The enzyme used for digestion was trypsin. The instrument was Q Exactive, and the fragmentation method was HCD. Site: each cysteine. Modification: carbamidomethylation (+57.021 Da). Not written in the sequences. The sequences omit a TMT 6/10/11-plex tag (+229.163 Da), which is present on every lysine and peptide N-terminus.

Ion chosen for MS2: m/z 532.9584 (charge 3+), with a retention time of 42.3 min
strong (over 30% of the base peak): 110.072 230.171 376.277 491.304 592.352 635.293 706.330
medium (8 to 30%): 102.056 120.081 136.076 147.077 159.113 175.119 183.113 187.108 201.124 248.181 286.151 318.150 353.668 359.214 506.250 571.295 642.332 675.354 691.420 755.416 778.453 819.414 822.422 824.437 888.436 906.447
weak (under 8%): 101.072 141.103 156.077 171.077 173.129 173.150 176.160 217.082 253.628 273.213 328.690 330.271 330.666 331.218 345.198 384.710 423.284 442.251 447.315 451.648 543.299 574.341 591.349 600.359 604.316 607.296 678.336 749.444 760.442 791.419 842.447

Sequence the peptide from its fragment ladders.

Since the precursor at m/z 532.9584 has charge 3+, its neutral mass is 1595.853 Da.

The y ions, taken from the C-terminus, build up from water plus a proton (19.018):
y1 376.277: +357.259 = K(+229.16)
y2 491.304: +115.027 = D
y3 592.352: +101.048 = T
y4 691.420: +99.068 = V
y5 778.453: +87.033 = S
Gap between the last y ion and the whole peptide (MH+): 818.41 = residues left unassigned

b series | from N-terminus | start H+ (1.007):
b1 359.214: +358.207 = E with the terminal +229.16
b2 506.250: +147.036 = M(+15.99)
b3 635.293: +129.043 = E
b4 706.330: +71.037 = A
b5 819.414: +113.084 = L/I
b6 906.447: +87.033 = S

EM(ox)EALSVTDK, calculated mass 1595.848 Da, is the peptide that was matched. Telling L from I takes more than these masses.

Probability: 99%
Fragment matches: y1 376.277 | y2 491.304 | y3 592.352 | y4 691.420 | y5 778.453 | b1 359.214 | b2 506.250 | b3 635.293 | b4 706.330 | b5 819.414 | b6 906.447 | y3-H2O 574.341 | y5-H2O 760.442 | b2-CH4SO 442.251 | b3-CH4SO 571.295 | b4-CH4SO 642.332 | b5-CH4SO 755.416 | b6-CH4SO 842.447 | b6-H2O 888.436 | a1 331.218 | a3 607.296 | a4 678.336 | a5 791.419 | int. SV-CO 159.113 | int. LS-CO 173.129 | int. LS-H2O 183.113 | int. SV 187.108 | int. LS 201.124 | int. TD 217.082 | imm E 102.056 | tag ion 230.171